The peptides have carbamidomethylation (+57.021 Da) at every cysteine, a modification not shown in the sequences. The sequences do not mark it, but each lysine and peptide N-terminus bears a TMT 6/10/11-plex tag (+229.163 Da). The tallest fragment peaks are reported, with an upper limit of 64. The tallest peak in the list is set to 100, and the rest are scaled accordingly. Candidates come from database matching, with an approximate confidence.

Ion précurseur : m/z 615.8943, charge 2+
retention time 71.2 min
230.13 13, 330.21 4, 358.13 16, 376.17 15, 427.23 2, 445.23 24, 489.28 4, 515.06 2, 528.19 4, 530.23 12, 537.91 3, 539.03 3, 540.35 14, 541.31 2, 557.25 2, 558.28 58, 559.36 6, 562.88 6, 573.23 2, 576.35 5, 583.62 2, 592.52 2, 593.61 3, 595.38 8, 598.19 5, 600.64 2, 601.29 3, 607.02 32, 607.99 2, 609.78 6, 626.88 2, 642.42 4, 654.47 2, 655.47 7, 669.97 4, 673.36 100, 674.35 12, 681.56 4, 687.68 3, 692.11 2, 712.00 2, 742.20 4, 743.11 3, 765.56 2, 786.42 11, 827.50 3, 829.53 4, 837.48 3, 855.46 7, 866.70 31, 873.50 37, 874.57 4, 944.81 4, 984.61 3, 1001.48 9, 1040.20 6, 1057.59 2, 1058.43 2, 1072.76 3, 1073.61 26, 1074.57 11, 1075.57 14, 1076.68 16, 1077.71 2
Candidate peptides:
1. QSLPSLK, probability 99%
Monoisotopic mass: 1229.7749 Da | Mass error: -0.7 ppm | Share of listed intensity explained: 58% | Cleavages seen: 6 of 6 | Protein match: Utrophin (UTRN, P46939) | Residues: 832-838 | Taxon: Homo sapiens | Neutral mass: 1229.774 Da | Stretches of unproven order: none
Fragment assignments: a(1) at 330.21; b(1) at 358.13; y(1) at 376.17; b(2)-H2O at 427.23; b(2) at 445.23; y(2) at 489.28; a(3) at 530.23; b(3)-H2O at 540.35; b(3) at 558.28; y(3) at 576.35; precursor-H2O^2+ at 607.02; y(4) at 673.36; y(4) 13C at 674.35; y(5) at 786.42; a(6) at 827.50; b(6)-H2O at 837.48; y(6) at 873.50; y(6) 13C at 874.57

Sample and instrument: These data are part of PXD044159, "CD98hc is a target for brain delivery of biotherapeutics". Derived from Homo sapiens. Proteins were proteolysed with trypsin. Mass spectrometer: Orbitrap Fusion. Fragmentation method: CID. Low-resolution MS/MS; allow 0.5 m/z on fragment masses.